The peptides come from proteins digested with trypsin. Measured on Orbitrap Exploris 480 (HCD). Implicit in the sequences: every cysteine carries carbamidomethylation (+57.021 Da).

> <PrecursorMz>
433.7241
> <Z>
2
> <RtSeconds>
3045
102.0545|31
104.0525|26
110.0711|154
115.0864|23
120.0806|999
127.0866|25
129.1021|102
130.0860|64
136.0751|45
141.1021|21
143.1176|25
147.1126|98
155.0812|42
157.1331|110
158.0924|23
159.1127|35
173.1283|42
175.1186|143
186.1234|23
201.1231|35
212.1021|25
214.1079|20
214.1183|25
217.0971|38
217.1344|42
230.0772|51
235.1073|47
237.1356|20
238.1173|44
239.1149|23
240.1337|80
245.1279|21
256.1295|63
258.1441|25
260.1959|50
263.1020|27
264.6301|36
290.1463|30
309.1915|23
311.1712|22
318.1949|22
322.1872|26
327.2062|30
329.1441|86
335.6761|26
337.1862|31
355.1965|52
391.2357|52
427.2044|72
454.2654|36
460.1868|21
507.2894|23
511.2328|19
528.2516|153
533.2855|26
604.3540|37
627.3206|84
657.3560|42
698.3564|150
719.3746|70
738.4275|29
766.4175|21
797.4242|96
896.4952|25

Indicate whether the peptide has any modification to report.
No reportable modification.

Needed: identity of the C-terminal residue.
K (lysine).

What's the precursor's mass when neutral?
865.434 Da, calculated as (m/z − 1.00728) × 2.

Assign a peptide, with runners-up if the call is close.
FDNVMLK 0.98

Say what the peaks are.
104.0525 imm(M)
120.0806 imm(F)
129.1021 y1-H2O
130.0860 y1-NH3
147.1126 y1
235.1073 a2
260.1959 y2
263.1020 b2
329.1441 int. DNV
391.2357 y3
460.1868 int. DNVM
719.3746 y6
Probable co-eluting peptide: FPGTVVAVTHDR [z=3] - y1 175.1186, b2 245.1279, y2 290.1463, y3 427.2044, y4 528.2516, y5 627.3206, y6 698.3564, y7 797.4242, y8 896.4952